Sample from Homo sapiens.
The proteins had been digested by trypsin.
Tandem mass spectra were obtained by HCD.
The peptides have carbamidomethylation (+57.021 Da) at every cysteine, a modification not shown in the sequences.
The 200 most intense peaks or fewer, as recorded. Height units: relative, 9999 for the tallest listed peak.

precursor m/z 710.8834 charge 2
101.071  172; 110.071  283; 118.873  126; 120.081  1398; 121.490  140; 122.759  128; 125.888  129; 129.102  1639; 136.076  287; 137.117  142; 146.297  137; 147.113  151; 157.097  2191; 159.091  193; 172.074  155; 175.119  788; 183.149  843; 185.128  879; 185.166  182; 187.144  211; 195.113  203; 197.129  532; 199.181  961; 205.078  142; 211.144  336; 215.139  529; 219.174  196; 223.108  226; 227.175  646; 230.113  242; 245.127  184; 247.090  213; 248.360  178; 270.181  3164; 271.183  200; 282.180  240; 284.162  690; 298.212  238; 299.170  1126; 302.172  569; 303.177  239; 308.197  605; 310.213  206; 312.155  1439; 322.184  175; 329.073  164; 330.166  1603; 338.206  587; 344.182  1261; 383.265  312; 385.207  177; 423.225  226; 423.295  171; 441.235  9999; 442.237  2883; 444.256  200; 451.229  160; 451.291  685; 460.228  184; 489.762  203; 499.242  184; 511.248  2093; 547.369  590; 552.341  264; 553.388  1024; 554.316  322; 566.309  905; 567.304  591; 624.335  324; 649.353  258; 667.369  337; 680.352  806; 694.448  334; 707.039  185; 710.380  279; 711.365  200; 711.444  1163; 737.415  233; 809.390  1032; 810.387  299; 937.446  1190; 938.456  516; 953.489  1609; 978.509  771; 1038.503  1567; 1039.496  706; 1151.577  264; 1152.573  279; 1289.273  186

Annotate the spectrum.
175.119: y1+ +R, 322.184: y2+ +F, 566.309: y4+ +PF, 680.352: y5+ +N, 809.390: y6+ +E, 937.446: y7+ +Q, 1038.503: y8+ +T, 1151.577: y9+ +L, 157.097: b1+ +[+43.0058]-I, 270.181: b2+ +L, 383.265: b3+ +L, 460.228: y7-H2O++, 511.248: y8-NH3++, 624.335: y10-NH3++, 129.102: a1+, 101.071: imm(Q), 120.081: imm(F), 271.183: b2+ M+1, 810.387: y6+ M+1, 938.456: y7+ M+1, 1152.573: y9+ M+1

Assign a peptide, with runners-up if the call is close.
[+43.0058]-ILLTQENPFFR - near certain, 99%

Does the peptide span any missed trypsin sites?
There are none.

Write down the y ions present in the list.
y1, y2, y4, y5, y6, y7, y8 and y9.